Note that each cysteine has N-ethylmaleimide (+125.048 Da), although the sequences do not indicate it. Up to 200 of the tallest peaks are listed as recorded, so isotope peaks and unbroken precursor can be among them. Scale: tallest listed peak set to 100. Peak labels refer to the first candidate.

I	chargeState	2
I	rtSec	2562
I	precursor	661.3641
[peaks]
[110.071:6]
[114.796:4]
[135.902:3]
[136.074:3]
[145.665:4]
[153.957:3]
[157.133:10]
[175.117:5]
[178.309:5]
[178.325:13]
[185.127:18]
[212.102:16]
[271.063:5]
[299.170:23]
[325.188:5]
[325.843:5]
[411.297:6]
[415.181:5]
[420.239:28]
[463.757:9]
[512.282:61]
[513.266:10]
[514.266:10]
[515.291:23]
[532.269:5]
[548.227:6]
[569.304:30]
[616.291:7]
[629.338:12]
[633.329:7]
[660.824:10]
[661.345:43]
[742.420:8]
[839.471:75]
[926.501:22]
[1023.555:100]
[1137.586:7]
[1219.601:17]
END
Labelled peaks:
ion	m/z
y1+ +R	175.117
y5+	515.291
y6+ +N	629.338
y7+ +L	742.420
y8+ +P	839.471
y8++	420.239
y9+ +S	926.501
y9++	463.757
y10+ +P	1023.555
y10++	512.282
y11+ +N	1137.586
y11++	569.304
b2+ +LA	185.127
b3+ +N	299.170
a2+	157.133
int(NP)	212.102
int(PLN)	325.188
Candidate sequences:
* LANPSPLNPAATR 0.99
Matched intensity: 72%
Bonds covered: 8 of 12
Cleavage: one end was not made by the enzyme

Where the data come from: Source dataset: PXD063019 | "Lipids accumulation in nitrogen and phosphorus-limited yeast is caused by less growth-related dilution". Organisms in this study: Yarrowia lipolytica and Rhodotorula toruloides. Conditions of this sample: strain: IFO0880; material: cells; method: label-free data-dependent acquisition, Orbitrap Fusion Lumos. The peptides come from proteins digested with trypsin. For these spectra the fragmentation method was HCD.